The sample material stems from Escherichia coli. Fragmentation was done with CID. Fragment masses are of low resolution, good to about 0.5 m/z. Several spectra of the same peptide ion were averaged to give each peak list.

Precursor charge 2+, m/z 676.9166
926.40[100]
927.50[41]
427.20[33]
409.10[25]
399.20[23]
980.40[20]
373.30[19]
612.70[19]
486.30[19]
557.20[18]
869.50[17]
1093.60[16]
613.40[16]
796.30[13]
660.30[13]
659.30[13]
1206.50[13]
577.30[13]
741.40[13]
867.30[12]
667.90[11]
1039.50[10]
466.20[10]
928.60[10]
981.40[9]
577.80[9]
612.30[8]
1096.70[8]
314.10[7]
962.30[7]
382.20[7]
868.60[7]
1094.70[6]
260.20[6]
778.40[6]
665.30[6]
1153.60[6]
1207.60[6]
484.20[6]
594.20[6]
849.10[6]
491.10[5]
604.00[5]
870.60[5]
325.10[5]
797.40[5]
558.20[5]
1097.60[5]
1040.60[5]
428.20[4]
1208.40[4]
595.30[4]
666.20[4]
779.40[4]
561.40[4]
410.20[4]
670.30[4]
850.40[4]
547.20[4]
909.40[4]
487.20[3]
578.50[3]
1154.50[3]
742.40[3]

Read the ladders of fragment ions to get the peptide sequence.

Neutral precursor mass: 1351.819 Da, from m/z 676.9166 at charge 2+.

y series, C-terminal residue first, counted from water plus a proton (19.018):
y2 260.20: +241.18 = a gap (could be K/Q + L/I, in either order)
y3 373.30: +113.10 = L/I
y4 486.30: +113.00 = L/I
y5 557.20: +70.90 = A
y6 670.30: +113.10 = L/I
y7 741.40: +71.10 = A
y8 869.50: +128.10 = K/Q
y9 926.40: +56.90 = G
y10 1039.50: +113.10 = L/I
y11 1096.70: +57.20 = G
y12 1153.60: +56.90 = G
From the last y ion to the intact peptide (MH+): 199.23 = a gap (could be A + K/Q, in either order)

Beginning at a proton (1.007), read the b ions from the N-terminus:
b(n) 314.10: +313.09 = a gap that this step does not resolve
b(n) 427.20: +113.10 = L/I
b(n) 484.20: +57.00 = G
b(n) 612.30: +128.10 = K/Q
b(n) 796.30: +184.00 = a gap (could be A + L/I, or P + S, in either order)
b(n) 867.30: +71.00 = A
b(n) 980.40: +113.10 = L/I
b(n) 1093.60: +113.20 = L/I
b(n) 1206.50: +112.90 = L/I
Between the last b ion and the whole peptide (MH+ - H2O): 128.32 = K/Q

Putting the steps together: <gap 199.23>GGLG(K/Q)ALALLL(K/Q). This is not a full sequence. Leu and Ile weigh the same, so both are written L.

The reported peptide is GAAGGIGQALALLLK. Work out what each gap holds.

The gap of 199.23 is GAA, calculated 199.096.
Its calculated mass is 1351.819 Da, and the precursor gives 1351.819.

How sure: near certain
Peak identities: 260.20 -> y(2), 314.10 -> b(5), 373.30 -> y(3), 399.20 -> a(6), 409.10 -> b(6)-H2O, 410.20 -> b(6)-H2O isotope, 427.20 -> b(6), 428.20 -> b(6) isotope, 466.20 -> b(7)-H2O, 484.20 -> b(7), 486.30 -> y(4), 487.20 -> y(4) isotope, 557.20 -> y(5), 558.20 -> y(5) isotope, 577.30 -> y(12)(2+), 594.20 -> b(8)-H2O, 612.30 -> b(8), 612.70 -> y(13)(2+), 665.30 -> b(9)-H2O, 667.90 -> precursor-H2O(2+), 670.30 -> y(6), 741.40 -> y(7), 742.40 -> y(7) isotope, 778.40 -> b(10)-H2O, 796.30 -> b(10), 797.40 -> b(10) isotope, 850.40 -> b(11)-NH3, 867.30 -> b(11), 869.50 -> y(8), 870.60 -> y(8) isotope, 909.40 -> y(9)-NH3, 926.40 -> y(9), 927.50 -> y(9) isotope, 962.30 -> b(12)-H2O, 980.40 -> b(12), 981.40 -> b(12) isotope, 1039.50 -> y(10), 1040.60 -> y(10) isotope, 1093.60 -> b(13), 1094.70 -> b(13) isotope, 1096.70 -> y(11), 1097.60 -> y(11) isotope, 1153.60 -> y(12), 1154.50 -> y(12) isotope, 1206.50 -> b(14)